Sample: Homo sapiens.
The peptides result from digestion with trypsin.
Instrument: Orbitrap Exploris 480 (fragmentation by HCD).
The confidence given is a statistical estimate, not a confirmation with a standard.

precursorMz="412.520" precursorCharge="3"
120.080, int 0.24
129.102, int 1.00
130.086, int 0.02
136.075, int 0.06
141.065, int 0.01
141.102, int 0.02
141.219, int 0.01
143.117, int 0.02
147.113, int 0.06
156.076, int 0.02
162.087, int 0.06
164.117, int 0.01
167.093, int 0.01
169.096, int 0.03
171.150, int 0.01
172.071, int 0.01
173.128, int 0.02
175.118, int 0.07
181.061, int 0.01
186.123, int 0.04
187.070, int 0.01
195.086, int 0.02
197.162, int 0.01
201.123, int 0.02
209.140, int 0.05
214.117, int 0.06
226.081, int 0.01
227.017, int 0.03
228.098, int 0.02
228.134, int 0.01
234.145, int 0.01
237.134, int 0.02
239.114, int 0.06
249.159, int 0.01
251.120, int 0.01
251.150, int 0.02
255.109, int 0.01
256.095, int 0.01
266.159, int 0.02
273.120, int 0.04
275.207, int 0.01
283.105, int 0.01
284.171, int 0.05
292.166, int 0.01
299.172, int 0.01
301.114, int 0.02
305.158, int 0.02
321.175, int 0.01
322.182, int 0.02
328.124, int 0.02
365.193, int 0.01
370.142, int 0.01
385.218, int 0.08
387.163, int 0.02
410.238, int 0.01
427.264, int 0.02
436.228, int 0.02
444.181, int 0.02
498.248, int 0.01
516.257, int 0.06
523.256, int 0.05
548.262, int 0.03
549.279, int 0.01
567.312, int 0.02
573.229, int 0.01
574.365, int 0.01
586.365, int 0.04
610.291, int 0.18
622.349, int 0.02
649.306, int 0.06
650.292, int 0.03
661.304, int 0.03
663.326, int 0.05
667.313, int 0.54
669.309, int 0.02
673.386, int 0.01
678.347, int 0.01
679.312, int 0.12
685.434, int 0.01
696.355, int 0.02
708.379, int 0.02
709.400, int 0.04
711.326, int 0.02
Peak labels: 147.11 -> y(1) +K, 284.17 -> y(2) +H, 385.22 -> y(3) +T, 516.26 -> y(4) +M, 663.33 -> y(5) +F, 273.12 -> b(2) +(cam)-SQ, 387.16 -> b(3) +N, 444.18 -> b(4) +G, 573.23 -> b(5) +E, 129.10 -> y(1)-H2O, 130.09 -> y(1)-NH3, 266.16 -> y(2)-H2O, 498.25 -> y(4)-H2O, 255.11 -> b(2)-H2O, 256.10 -> b(2)-NH3, 120.08 -> imm F
Proposed sequence: (cam)-SQNGEFMTHK
Match probability: 0.75
Neutral mass: 1234.538 Da